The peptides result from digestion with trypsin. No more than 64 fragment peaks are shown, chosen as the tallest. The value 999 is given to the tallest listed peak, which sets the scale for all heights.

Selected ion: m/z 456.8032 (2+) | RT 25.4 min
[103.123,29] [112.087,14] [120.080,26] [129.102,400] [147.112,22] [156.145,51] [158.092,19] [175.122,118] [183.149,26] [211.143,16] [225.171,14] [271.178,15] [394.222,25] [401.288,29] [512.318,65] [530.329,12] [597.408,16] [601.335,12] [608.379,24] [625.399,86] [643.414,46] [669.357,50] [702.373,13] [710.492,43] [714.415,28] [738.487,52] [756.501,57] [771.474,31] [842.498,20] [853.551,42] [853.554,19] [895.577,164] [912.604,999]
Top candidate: RLIELIR
Probability: 0.95
Alternative assignments: -
Bond coverage: 6 of 6 | Neutral mass: 911.592 Da
What each peak is: {"imm(R-NH3)": 112.087, "y1-NH3": 158.092, "y1": 175.122, "y2-NH3": 271.178, "y3": 401.288, "b4": 512.318, "y4": 530.329, "a5": 597.408, "b5-NH3": 608.379, "b5": 625.399, "y5": 643.414, "a6": 710.492, "b6": 738.487, "y6": 756.501, "p": 912.604}